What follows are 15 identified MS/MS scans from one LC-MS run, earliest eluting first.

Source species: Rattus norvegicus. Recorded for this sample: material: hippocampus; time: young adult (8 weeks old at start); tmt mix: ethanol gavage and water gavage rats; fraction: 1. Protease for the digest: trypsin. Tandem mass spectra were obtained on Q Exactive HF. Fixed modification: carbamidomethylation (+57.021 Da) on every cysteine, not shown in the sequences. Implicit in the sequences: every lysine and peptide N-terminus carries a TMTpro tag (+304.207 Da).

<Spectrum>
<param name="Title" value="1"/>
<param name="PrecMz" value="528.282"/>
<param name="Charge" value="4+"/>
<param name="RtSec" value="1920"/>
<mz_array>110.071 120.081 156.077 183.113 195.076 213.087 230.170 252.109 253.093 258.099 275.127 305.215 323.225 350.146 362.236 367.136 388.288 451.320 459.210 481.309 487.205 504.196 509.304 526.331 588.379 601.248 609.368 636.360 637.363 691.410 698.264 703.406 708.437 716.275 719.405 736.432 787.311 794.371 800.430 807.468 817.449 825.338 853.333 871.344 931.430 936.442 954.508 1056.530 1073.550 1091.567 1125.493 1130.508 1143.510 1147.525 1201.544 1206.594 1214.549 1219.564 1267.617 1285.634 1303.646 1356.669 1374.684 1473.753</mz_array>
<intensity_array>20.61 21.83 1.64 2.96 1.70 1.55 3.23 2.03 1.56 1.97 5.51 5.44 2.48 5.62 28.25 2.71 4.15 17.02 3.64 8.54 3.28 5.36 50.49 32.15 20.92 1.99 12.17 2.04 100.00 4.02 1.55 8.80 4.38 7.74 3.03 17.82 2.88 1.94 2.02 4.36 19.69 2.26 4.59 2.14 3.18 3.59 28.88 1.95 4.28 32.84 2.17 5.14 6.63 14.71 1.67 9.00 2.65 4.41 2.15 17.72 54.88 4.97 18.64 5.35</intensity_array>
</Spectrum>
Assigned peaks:
y1 451.320
y2 588.379
y3 703.406
y4 817.449
y5 954.508
y6 1091.567
y7 1206.594
y8 1303.646
y9 1374.684
y10 1473.753
b1 362.236
b2 509.304
b3 637.363
b4 736.432
b5 807.468
y4-NH3 800.430
y6-H2O 1073.550
y8-H2O 1285.634
y9-H2O 1356.669
b4-NH3 719.405
a2 481.309
a3 609.368
a4 708.437
int. PD 213.087
int. HN 252.109
int. DH 253.093
int. HH 275.127
int. PDH 350.146
int. HND 367.136
int. PDHH 487.205
int. DHHN 504.196
int. PDHHN 601.248
int. PDHHND 716.275
imm(H) 110.071
imm(F) 120.081
tag ion 305.215
Call: GFQVAPDHHNDHK
Chance of being right: 99%
Lower-ranked matches: none
Explained intensity: 82% | Backbone bonds with an ion: 12 of 12 | Taxon: Rattus norvegicus

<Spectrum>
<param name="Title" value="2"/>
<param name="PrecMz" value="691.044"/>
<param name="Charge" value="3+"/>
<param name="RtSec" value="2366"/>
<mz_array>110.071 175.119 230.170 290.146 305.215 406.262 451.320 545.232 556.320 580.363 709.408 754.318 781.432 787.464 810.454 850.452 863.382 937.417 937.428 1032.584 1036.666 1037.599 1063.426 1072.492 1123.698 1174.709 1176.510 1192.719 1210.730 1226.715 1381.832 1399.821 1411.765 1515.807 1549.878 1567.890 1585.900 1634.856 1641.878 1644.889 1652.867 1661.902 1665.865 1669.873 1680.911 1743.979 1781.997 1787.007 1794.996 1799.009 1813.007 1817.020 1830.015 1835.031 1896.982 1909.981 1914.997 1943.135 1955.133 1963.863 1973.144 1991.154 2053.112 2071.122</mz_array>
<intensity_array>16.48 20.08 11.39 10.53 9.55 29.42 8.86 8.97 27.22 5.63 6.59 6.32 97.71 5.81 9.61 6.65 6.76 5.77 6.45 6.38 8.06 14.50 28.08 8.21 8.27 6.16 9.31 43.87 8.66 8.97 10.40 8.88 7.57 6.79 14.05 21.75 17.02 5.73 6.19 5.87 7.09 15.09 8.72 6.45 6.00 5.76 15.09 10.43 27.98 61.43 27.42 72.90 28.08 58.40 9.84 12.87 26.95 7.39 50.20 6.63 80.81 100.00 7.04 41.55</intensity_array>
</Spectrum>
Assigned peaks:
y1 175.119
y6 556.320
y8 781.432
y13 1665.865
b1 406.262
b4 1036.666
b5 1123.698
b8 1515.807
y9-H3PO4 850.452
y13-H3PO4 1567.890
b6-H3PO4 1192.719
precursor 2071.122
tag ion 305.215
Call: TPTKSS(+79.97)PQPAAAAR
Chance of being right: 99%
Lower-ranked matches: none
Explained intensity: 26% | Backbone bonds with an ion: 6 of 13 | Taxon: Rattus norvegicus

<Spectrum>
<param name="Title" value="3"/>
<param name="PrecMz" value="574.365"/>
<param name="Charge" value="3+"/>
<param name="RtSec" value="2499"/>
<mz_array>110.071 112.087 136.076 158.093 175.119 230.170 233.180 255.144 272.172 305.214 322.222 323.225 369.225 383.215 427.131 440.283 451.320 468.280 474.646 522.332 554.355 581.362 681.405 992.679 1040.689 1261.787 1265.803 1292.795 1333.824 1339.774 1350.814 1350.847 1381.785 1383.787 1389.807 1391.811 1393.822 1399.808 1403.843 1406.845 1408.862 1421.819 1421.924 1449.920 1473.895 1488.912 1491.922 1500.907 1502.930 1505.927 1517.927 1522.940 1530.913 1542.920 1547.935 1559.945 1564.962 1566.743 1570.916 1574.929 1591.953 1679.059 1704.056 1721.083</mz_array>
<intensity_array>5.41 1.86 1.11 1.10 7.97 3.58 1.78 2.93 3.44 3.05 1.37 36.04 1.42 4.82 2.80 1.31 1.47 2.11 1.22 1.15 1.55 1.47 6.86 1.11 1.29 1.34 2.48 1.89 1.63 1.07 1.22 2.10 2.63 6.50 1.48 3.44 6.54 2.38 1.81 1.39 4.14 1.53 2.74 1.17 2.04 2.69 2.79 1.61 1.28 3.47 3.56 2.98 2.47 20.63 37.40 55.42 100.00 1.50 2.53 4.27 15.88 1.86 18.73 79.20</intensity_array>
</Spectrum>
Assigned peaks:
y1 175.119
y2 272.172
y6 681.405
b3 1040.689
b6 1350.847
b7 1449.920
y1-NH3 158.093
y2-NH3 255.144
b6-NH3 1333.824
a7 1421.924
precursor 1721.083
imm(R-NH3) 112.087
tag ion 305.214
Call: FKRPVNVPR
Chance of being right: 90%
Lower-ranked matches: none
Explained intensity: 23% | Backbone bonds with an ion: 4 of 8

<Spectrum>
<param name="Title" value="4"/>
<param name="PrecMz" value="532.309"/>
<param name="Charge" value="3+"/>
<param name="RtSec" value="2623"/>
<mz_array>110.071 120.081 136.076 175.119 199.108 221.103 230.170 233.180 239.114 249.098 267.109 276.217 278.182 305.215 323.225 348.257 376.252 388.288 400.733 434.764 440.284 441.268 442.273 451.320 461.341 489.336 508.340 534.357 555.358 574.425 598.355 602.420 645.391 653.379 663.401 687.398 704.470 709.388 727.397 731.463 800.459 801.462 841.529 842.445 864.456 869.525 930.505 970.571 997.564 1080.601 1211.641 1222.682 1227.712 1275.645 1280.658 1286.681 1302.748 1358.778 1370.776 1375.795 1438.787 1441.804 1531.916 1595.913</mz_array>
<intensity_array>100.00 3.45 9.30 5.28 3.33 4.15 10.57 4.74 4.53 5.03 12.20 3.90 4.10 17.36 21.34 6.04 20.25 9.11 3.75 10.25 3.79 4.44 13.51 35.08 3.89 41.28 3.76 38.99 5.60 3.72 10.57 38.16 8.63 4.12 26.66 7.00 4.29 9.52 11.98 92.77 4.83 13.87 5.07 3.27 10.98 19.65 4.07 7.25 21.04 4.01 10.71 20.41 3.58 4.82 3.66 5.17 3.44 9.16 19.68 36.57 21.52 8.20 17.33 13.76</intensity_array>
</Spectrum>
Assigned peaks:
y1 451.320
y2 598.355
y3 727.397
y4 864.456
b1 376.252
b2 489.336
b3 602.420
b4 731.463
b5 2+ 434.764
b6 997.564
y2-CH4SO 534.357
y3-CH4SO 663.401
y3-H2O 709.388
y4-CH4SO 800.459
b7-CH4SO 1080.601
a1 348.257
a2 461.341
a3 574.425
int. EH-CO 239.114
int. EH-H2O 249.098
int. EH 267.109
imm(H) 110.071
tag ion 305.215
Call: ALIEHEM(+15.99)K
Chance of being right: 99%
Lower-ranked matches: none
Explained intensity: 59% | Backbone bonds with an ion: 7 of 7 | Taxon: Rattus norvegicus

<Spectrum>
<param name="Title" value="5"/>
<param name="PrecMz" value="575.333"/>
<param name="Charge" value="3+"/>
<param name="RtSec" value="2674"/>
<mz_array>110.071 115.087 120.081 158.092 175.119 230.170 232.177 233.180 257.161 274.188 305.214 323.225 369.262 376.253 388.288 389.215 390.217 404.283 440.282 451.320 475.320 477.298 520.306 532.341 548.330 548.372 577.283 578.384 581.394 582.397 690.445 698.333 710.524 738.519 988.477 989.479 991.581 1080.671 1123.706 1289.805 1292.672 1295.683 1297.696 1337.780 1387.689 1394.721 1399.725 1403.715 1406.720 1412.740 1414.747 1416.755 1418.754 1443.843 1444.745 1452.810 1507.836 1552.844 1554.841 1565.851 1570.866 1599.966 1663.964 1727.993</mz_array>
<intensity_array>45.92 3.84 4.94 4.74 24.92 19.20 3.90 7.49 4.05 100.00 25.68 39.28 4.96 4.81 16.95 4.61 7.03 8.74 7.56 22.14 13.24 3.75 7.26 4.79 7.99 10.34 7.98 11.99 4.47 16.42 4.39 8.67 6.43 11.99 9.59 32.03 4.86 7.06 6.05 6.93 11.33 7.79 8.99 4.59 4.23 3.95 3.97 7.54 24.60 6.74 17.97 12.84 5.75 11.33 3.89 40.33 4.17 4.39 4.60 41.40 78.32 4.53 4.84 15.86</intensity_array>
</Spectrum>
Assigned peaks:
y1 175.119
y2 274.188
y3 389.215
b1 2+ 369.262
y1-NH3 158.092
y2-NH3 257.161
tag ion 305.214
Call: KPTVDADDVR
Chance of being right: 90%
Lower-ranked matches: none
Explained intensity: 19% | Backbone bonds with an ion: 4 of 9

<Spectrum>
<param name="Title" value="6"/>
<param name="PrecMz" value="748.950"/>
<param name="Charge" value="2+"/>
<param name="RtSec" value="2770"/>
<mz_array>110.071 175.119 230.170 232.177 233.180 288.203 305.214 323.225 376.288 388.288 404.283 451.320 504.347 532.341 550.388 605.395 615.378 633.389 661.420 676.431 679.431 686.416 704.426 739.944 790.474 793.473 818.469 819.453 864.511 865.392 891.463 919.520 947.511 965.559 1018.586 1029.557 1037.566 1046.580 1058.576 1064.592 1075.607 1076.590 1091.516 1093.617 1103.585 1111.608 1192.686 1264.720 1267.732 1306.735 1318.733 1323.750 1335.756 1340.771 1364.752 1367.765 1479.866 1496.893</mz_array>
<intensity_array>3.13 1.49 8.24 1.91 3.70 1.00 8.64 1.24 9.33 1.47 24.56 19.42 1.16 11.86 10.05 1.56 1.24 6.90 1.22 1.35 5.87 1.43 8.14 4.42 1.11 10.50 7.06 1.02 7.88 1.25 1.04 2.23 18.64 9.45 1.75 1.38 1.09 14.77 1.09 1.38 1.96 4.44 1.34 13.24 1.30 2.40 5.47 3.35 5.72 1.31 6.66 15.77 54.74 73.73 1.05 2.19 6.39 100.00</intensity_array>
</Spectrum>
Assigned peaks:
y1 451.320
y2 550.388
y3 679.431
y4 793.473
y5 864.511
y6 965.559
y7 1093.617
b1 404.283
b2 532.341
b3 633.389
b4 704.426
b5 818.469
b6 947.511
b7 1046.580
y3-H2O 661.420
y7-H2O 1075.607
y7-NH3 1076.590
b3-H2O 615.378
b4-H2O 686.416
b7-NH3 1029.557
a1 376.288
a2 504.347
a3 605.395
a4 676.431
a5 790.474
a6 919.520
a7 1018.586
precursor-H2O 2+ 739.944
precursor 1496.893
tag ion 305.214
Call: VQTANEVK
Chance of being right: 99%
Lower-ranked matches: none
Explained intensity: 60% | Backbone bonds with an ion: 7 of 7 | Taxon: Rattus norvegicus

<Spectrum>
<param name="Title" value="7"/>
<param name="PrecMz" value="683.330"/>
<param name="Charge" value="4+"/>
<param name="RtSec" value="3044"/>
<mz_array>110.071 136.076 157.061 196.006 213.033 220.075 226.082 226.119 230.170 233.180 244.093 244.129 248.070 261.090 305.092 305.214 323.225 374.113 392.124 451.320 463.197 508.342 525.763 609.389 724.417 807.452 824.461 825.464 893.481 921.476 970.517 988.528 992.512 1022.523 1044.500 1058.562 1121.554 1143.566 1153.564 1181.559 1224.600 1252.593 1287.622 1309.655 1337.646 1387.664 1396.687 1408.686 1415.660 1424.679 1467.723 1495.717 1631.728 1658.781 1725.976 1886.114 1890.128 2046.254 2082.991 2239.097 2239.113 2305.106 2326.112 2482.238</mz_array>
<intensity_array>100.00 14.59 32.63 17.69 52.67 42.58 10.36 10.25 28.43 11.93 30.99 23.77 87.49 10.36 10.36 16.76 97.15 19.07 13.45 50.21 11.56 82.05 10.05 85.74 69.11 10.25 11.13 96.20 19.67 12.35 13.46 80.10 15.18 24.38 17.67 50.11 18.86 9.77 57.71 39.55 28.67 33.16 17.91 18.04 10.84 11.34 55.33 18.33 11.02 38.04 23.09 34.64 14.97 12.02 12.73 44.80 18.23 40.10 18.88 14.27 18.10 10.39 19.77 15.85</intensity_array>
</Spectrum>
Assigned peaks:
y1 451.320
y2 508.342
y3 609.389
y4 724.417
y5 825.464
y6 988.528
y5-H2O 807.452
y6-H2O 970.517
int. SGV-H2O 226.119
int. SGV 244.129
int. CSG 305.092
imm(H) 110.071
imm(Y) 136.076
tag ion 305.214
Call: SCSGVMEFSTSGHAYTDTGK
Chance of being right: 90%
Lower-ranked matches: none
Explained intensity: 34% | Backbone bonds with an ion: 6 of 19 | Taxon: Rattus norvegicus

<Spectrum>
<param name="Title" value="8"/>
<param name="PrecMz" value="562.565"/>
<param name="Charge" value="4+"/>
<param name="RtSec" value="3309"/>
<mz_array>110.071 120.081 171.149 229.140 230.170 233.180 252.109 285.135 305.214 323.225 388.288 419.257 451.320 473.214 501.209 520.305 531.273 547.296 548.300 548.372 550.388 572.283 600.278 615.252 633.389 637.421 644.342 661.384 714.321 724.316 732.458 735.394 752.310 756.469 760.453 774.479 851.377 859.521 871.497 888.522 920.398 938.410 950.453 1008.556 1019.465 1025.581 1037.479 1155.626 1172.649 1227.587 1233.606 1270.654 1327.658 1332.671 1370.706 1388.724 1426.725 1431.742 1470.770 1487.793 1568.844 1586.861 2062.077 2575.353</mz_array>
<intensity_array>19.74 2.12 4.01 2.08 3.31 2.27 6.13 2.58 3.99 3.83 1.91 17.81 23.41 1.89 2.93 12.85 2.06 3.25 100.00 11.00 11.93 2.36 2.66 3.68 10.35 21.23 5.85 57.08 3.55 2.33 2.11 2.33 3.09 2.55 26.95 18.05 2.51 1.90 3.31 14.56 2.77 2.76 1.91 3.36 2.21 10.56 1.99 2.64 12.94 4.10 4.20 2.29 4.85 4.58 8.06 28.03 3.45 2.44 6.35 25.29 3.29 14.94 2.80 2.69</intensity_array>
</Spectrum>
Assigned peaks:
y1 451.320
y2 550.388
y3 637.421
y4 774.479
y5 888.522
y6 1025.581
y7 1172.649
y8 2+ 644.342
y9 1388.724
y10 1487.793
y11 1586.861
b1 419.257
b2 548.300
b3 661.384
b4 760.453
b5 859.521
y4-H2O 756.469
y5-NH3 871.497
y6-NH3 1008.556
y7-NH3 1155.626
y8-NH3 1270.654
y9-H2O 1370.706
y10-NH3 1470.770
y10-H2O 2+ 735.394
y11-H2O 1568.844
b2-NH3 531.273
a2 520.305
a3 633.389
a4 732.458
int. HN 252.109
int. FH 285.135
int. TDFH 501.209
imm(H) 110.071
imm(F) 120.081
tag ion 305.214
Call: NEIVVTDFHNHSVK
Chance of being right: 99%
Lower-ranked matches: none
Explained intensity: 84% | Backbone bonds with an ion: 13 of 13 | Taxon: Rattus norvegicus

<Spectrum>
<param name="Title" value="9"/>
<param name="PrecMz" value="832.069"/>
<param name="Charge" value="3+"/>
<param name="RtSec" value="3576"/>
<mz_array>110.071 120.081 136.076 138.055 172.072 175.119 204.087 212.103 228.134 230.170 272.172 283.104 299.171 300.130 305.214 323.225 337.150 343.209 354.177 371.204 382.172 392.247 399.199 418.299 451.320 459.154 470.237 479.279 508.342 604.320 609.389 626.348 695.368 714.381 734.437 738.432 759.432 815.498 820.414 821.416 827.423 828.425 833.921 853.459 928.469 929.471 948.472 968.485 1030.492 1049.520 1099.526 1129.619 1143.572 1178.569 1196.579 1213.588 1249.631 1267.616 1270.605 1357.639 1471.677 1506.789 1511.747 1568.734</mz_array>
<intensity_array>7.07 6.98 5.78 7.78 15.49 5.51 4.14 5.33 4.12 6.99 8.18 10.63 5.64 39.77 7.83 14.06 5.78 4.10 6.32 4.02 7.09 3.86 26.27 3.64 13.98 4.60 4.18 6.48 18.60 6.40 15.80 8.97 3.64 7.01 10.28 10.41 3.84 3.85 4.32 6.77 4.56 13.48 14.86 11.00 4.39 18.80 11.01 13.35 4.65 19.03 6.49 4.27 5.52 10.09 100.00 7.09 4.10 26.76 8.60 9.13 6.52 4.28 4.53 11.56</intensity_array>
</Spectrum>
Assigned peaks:
y1 175.119
y2 272.172
y3 343.209
y5 604.320
b1 392.247
b2 479.279
b3 626.348
b5 827.423
b6 928.469
b4-H2O 695.368
imm(F) 120.081
imm(Y) 136.076
tag ion 305.214
Call: SSFSNTPNSGYTQSQFNAPR
Chance of being right: 90%
Lower-ranked matches: none
Explained intensity: 11% | Backbone bonds with an ion: 9 of 19 | Taxon: Rattus norvegicus

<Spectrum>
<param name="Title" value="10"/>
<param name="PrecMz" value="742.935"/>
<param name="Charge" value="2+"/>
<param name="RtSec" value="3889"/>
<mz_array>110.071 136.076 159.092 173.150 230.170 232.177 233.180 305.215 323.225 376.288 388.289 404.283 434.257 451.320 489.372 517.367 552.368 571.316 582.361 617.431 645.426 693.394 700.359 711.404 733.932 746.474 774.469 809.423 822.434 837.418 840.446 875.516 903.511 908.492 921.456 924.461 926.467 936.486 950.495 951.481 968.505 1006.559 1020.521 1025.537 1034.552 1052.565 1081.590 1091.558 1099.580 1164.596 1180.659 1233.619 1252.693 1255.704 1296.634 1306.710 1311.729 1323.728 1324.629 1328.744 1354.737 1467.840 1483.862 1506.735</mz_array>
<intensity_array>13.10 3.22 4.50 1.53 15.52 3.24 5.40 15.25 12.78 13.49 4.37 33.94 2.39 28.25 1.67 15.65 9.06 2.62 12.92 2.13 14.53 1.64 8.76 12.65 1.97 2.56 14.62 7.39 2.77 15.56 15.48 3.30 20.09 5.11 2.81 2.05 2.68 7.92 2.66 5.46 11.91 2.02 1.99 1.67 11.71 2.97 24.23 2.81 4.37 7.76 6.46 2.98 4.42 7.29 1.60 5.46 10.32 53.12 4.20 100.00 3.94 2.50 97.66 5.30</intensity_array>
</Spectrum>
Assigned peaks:
y1 451.320
y2 582.361
y3 711.404
y4 840.446
y5 968.505
y6 1081.590
b1 404.283
b2 517.367
b3 645.426
b4 774.469
b5 903.511
b6 1034.552
y3-H2O 693.394
y4-H2O 822.434
y5-H2O 950.495
y5-NH3 951.481
a1 376.288
a2 489.372
a3 617.431
a4 746.474
a5 875.516
a6 1006.559
precursor-H2O 2+ 733.932
tag ion 305.215
Call: VLQEEMK
Chance of being right: 99%
Lower-ranked matches: none
Explained intensity: 37% | Backbone bonds with an ion: 6 of 6 | Taxon: Rattus norvegicus

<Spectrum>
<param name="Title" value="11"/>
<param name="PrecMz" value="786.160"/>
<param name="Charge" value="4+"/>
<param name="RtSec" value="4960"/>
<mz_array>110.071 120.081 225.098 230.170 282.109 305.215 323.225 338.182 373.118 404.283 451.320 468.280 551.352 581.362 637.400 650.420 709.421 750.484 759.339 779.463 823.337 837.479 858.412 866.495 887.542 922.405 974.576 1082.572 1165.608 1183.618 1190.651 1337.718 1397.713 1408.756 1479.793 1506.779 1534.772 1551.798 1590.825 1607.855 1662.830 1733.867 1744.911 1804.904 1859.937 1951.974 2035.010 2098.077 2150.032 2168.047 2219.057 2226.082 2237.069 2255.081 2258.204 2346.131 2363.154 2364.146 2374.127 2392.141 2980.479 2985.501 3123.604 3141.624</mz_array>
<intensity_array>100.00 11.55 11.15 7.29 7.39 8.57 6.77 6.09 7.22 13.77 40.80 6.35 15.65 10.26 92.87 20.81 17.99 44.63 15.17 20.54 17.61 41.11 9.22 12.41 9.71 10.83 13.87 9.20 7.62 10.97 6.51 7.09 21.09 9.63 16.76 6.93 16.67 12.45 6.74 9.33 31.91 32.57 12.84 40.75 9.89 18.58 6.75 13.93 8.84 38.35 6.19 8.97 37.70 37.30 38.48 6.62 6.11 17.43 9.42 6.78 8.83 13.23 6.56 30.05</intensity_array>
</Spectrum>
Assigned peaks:
y1 451.320
y2 637.400
y3 750.484
y4 887.542
y5 974.576
y7 1190.651
y8 1337.718
y9 1408.756
y10 1479.793
y11 1607.855
y12 1744.911
y13 1859.937
y18 2363.154
b1 404.283
b2 551.352
b3 650.420
b4 779.463
b5 866.495
b7 1082.572
b8 1183.618
b10 1397.713
b11 1534.772
b12 1662.830
b13 1733.867
b14 1804.904
b15 1951.974
b17 2168.047
b18 2255.081
b19 2392.141
y11-NH3 1590.825
y18-NH3 2346.131
b8-H2O 1165.608
b16-H2O 2035.010
b17-H2O 2150.032
b18-H2O 2237.069
b19-H2O 2374.127
a11 1506.779
a19 2364.146
precursor 3141.624
int. SH 225.098
int. SHL 338.182
imm(H) 110.071
imm(F) 120.081
tag ion 305.215
Call: VFVESSETVDHQAAFTDSHLWK
Chance of being right: 99%
Lower-ranked matches: none
Explained intensity: 77% | Backbone bonds with an ion: 19 of 21 | Taxon: Rattus norvegicus

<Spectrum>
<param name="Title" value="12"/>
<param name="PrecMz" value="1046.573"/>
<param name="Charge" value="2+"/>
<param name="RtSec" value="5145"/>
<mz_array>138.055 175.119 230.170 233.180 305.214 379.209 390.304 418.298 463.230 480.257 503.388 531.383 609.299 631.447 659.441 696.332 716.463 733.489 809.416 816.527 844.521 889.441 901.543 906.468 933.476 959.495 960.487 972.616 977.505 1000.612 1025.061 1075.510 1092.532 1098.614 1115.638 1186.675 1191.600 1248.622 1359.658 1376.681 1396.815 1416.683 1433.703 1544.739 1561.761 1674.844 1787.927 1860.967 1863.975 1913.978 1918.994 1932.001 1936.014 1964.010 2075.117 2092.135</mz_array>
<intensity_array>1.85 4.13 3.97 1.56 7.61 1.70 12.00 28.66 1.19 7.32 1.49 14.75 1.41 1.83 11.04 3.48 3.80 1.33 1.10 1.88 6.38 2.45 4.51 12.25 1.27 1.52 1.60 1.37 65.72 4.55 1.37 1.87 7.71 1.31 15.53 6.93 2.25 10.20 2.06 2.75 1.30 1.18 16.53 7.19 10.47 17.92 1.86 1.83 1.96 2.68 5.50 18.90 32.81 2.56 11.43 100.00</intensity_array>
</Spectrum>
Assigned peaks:
y1 175.119
y3 379.209
y4 480.257
y5 609.299
y6 696.332
y7 809.416
y8 906.468
y9 977.505
y10 1092.532
y11 1191.600
y12 1248.622
y13 1376.681
y14 1433.703
y15 1561.761
y16 1674.844
b1 418.298
b2 531.383
b3 659.441
b4 716.463
b5 844.521
b6 901.543
b7 1000.612
b8 1115.638
b9 1186.675
b11 1396.815
y4-NH3 463.230
y8-NH3 889.441
y9-H2O 959.495
y9-NH3 960.487
y10-NH3 1075.510
y13-NH3 1359.658
y14-NH3 1416.683
y15-NH3 1544.739
b8-NH3 1098.614
a1 390.304
a2 503.388
a3 631.447
a5 816.527
a7 972.616
precursor 2092.135
tag ion 305.214
Call: IIQGQGVDAPLSETGFR
Chance of being right: 99%
Lower-ranked matches: none
Explained intensity: 82% | Backbone bonds with an ion: 15 of 16 | Taxon: Rattus norvegicus

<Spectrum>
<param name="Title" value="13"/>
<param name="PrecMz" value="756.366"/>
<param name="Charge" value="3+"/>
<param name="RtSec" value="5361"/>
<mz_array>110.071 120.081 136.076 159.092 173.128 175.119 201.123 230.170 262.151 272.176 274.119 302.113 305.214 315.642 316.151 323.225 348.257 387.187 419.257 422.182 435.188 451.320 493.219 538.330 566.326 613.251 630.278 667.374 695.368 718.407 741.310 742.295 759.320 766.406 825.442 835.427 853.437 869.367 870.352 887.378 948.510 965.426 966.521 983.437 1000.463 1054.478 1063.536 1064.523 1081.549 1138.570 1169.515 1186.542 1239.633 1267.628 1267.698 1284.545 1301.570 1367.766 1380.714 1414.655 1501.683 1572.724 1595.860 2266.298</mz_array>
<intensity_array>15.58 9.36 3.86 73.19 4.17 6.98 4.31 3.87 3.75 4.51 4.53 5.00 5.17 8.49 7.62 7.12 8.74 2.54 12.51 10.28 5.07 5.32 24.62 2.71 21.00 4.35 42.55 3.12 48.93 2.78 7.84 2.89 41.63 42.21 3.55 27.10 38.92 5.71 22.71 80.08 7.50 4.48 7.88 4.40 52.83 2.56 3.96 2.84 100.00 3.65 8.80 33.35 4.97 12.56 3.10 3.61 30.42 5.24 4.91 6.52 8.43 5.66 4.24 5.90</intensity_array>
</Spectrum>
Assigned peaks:
y1 175.119
y2 262.151
y3 422.182
y4 493.219
y5 630.278
y5 2+ 315.642
y6 759.320
y7 887.378
y8 1000.463
y9 1186.542
y10 1301.570
y11 1414.655
y12 1501.683
y13 1572.724
b1 419.257
b2 566.326
b3 695.368
b4 766.406
b5 853.437
b6 966.521
b7 1081.549
b8 1267.628
b9 1380.714
y5-NH3 613.251
y6-H2O 741.310
y6-NH3 742.295
y7-H2O 869.367
y7-NH3 870.352
y7-H2O 2+ 435.188
y8-NH3 983.437
y9-NH3 1169.515
y10-NH3 1284.545
b5-H2O 835.427
b6-H2O 948.510
b7-H2O 1063.536
b7-NH3 1064.523
a2 538.330
a3 667.374
a5 825.442
a8 1239.633
int. SL-CO 173.128
int. SL 201.123
int. DW-CO 274.119
int. DW 302.113
int. SLD 316.151
int. ASLD 387.187
imm(H) 110.071
imm(F) 120.081
imm(W) 159.092
tag ion 305.214
Call: NFEASLDWLQEHACSR
Chance of being right: 99%
Lower-ranked matches: none
Explained intensity: 93% | Backbone bonds with an ion: 15 of 15 | Taxon: Rattus norvegicus

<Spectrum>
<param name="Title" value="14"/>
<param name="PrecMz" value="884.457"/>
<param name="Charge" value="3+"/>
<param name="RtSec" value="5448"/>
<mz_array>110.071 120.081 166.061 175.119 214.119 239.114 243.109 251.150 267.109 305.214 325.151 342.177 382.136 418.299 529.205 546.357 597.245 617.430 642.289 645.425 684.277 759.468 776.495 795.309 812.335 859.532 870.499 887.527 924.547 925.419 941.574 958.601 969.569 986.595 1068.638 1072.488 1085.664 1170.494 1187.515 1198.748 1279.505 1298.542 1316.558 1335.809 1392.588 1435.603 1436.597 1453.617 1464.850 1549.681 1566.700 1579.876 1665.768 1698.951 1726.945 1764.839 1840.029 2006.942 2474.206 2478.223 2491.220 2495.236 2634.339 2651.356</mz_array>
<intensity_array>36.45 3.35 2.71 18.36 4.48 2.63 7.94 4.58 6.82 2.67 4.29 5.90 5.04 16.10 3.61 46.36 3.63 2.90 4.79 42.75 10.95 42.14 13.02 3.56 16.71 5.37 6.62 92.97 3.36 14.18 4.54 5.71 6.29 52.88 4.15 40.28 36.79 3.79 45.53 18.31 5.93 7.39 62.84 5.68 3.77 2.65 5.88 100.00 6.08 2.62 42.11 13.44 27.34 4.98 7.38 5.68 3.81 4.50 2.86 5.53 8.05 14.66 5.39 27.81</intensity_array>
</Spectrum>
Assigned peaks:
y1 175.119
y4 597.245
y5 684.277
y6 812.335
y7 925.419
y8 1072.488
y9 1187.515
y10 1316.558
y11 1453.617
y12 1566.700
y13 1665.768
y14 1764.839
y16 2006.942
b1 418.299
b2 546.357
b3 645.425
b4 759.468
b5 887.527
b6 986.595
b7 1085.664
b8 1198.748
b9 1335.809
b10 1464.850
b11 1579.876
b12 1726.945
b13 1840.029
y6-NH3 795.309
y9-NH3 1170.494
y10-H2O 1298.542
y11-H2O 1435.603
y11-NH3 1436.597
y12-NH3 1549.681
b5-NH3 870.499
b6-NH3 969.569
b7-NH3 1068.638
a3 617.430
a5 859.532
a6 958.601
a12 1698.951
precursor 2651.356
int. VN 214.119
int. HE-CO 239.114
int. NQ 243.109
int. IH 251.150
int. HE 267.109
int. QVN 342.177
int. HED 382.136
int. HEDF 529.205
imm(H) 110.071
imm(F) 120.081
tag ion 305.214
Call: LQVNQVVIHEDFIQSCFDR
Chance of being right: 99%
Lower-ranked matches: none
Explained intensity: 92% | Backbone bonds with an ion: 16 of 18 | Taxon: Rattus norvegicus

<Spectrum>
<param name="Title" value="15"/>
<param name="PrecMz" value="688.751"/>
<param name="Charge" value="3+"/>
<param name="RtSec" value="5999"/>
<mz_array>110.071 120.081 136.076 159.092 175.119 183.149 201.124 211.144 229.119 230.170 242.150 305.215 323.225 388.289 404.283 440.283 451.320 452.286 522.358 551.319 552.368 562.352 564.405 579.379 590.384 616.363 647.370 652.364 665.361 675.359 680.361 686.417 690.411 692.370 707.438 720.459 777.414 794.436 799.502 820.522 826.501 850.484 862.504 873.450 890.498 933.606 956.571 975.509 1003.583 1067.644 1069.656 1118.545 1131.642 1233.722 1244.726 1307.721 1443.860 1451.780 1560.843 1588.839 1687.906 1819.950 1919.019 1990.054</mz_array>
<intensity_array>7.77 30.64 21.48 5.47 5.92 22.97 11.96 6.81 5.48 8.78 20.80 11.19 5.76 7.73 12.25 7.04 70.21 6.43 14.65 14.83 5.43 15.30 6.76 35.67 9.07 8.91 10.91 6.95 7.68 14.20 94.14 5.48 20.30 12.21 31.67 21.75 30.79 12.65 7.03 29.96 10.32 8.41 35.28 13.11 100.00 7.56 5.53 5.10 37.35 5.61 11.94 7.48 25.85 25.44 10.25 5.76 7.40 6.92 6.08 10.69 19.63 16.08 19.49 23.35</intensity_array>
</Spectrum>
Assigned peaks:
y1 451.320
y2 579.379
y3 707.438
y4 820.522
y5 933.606
b1 404.283
b2 551.319
b3 680.361
b4 777.414
b5 890.498
b6 1003.583
b7 1131.642
b8 1244.726
y2-NH3 562.352
y3-NH3 690.411
b3-CH4SO 616.363
b5-CH4SO 826.501
b7-CH4SO 1067.644
a3 652.364
a5 862.504
int. PI-CO 183.149
int. PI 211.144
int. LQ 242.150
int. PILQ 452.286
tag ion 305.215
Call: VM(+15.99)EPILQILQQK
Chance of being right: 99%
Lower-ranked matches: none
Explained intensity: 61% | Backbone bonds with an ion: 11 of 11 | Taxon: Rattus norvegicus